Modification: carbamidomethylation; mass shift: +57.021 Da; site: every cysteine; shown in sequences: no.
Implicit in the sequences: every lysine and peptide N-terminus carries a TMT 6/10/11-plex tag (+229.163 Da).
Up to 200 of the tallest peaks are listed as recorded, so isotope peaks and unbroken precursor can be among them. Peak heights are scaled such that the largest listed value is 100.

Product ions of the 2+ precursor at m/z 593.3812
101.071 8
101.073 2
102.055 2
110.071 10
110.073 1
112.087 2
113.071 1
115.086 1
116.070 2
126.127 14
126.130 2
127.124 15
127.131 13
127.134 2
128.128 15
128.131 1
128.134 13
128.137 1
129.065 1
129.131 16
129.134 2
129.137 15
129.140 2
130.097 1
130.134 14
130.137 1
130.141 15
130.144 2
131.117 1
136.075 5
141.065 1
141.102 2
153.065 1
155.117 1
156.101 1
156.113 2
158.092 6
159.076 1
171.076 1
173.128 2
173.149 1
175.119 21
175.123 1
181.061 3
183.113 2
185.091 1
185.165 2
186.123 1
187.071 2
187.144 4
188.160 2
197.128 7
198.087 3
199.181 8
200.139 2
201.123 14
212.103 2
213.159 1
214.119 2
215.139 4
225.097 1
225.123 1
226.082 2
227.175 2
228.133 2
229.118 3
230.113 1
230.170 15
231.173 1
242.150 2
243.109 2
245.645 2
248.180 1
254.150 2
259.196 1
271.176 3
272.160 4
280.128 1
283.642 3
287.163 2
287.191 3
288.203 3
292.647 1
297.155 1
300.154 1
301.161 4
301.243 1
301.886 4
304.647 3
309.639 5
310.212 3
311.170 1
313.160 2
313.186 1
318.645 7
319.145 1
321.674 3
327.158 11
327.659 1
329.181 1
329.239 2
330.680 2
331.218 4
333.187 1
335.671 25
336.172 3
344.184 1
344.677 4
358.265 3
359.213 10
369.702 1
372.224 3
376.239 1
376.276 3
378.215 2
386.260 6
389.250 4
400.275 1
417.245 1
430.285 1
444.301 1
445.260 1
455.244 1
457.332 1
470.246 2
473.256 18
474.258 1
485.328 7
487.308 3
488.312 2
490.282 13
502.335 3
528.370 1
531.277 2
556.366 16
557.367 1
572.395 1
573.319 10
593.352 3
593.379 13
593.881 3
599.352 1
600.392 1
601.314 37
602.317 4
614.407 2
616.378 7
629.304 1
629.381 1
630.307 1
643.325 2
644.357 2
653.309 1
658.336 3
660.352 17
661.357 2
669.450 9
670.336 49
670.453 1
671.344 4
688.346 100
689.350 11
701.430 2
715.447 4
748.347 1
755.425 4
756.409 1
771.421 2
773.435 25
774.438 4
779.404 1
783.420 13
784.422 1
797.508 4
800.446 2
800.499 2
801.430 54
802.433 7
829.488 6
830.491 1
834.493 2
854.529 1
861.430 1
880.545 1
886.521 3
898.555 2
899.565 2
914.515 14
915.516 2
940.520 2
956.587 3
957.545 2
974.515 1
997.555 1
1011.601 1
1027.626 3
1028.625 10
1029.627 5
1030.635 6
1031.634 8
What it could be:
* GVVALQTLR - fairly high, 90%
PTMs: only the fixed ones
Elemental formula: C50[13C]4H97N14[15N]O14
Calculated mass: 1184.7444 Da
Precursor error: +2.9 ppm
Matched intensity: 28%
Bond coverage: 8 of 8
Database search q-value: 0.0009
From protein: Calcium-independent phospholipase A2-gamma (Pnpla8, Q8K1N1)
Order taken from the database: none
Peak annotations: 101.07 Q immonium, 112.09 R-NH3 immonium, 126.13 reporter, 126.13 reporter, 127.12 reporter, 127.13 reporter, 127.13 reporter, 128.13 reporter, 128.13 reporter, 128.13 reporter, 128.14 reporter, 129.13 reporter, 129.13 reporter, 129.14 reporter, 129.14 reporter, 130.13 reporter, 130.14 reporter, 130.14 reporter, 130.14 reporter, 158.09 y1-NH3+, 175.12 y1+, 230.17 whole tag, 231.17 whole tag 13C, 259.20 a1+, 271.18 y2-NH3+, 287.19 b1+, 288.20 y2+, 358.27 a2+, 372.22 y3-NH3+, 386.26 b2+, 389.25 y3+, 457.33 a3+, 485.33 b3+, 528.37 a4+, 556.37 b4+, 557.37 b4+ 13C, 593.38 precursor++, 593.88 precursor++ 13C, 669.45 b5+, 670.45 b5+ 13C, 701.43 y6+, 797.51 b6+, 800.50 y7+, 880.55 b7-H2O+, 898.56 b7+, 899.57 y8+

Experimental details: The sample under study is from Mus musculus. The sample: material: heart; mixed conditions: sexes and strains or genotypes in one TMT set; fraction: 3. Digestion was done with trypsin. Tandem mass spectra were obtained on Q Exactive HF by means of HCD fragmentation.